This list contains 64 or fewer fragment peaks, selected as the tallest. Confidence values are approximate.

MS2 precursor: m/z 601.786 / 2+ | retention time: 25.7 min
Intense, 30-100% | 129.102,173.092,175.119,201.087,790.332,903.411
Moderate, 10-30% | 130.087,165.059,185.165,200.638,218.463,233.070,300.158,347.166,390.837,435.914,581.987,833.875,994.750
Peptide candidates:
  AEVIANEEGDR (firm, 99%)
Modified residues: none
Formula: C48H79N15O21
Calculated mass: 1201.5575 Da
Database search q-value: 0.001
Source protein: Hsp70 chaperone (BiP) (KXV57_003256, A0A229Y7C1)
Measured neutral mass: 1201.557 Da
Assignments:
175.12 → y1
347.17 → y3
790.33 → y7
903.41 → y8
201.09 → b2
300.16 → b3
173.09 → a2

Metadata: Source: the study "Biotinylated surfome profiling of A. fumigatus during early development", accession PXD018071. Sample: Aspergillus fumigatus CEA10. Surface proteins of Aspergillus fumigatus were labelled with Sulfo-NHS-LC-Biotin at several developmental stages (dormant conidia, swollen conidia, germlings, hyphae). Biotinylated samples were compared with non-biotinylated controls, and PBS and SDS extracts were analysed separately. Experimental condition: strain: CEA10; extract: SDS buffer extract. The protease used was trypsin. The mass spectrometer was Q Exactive HF.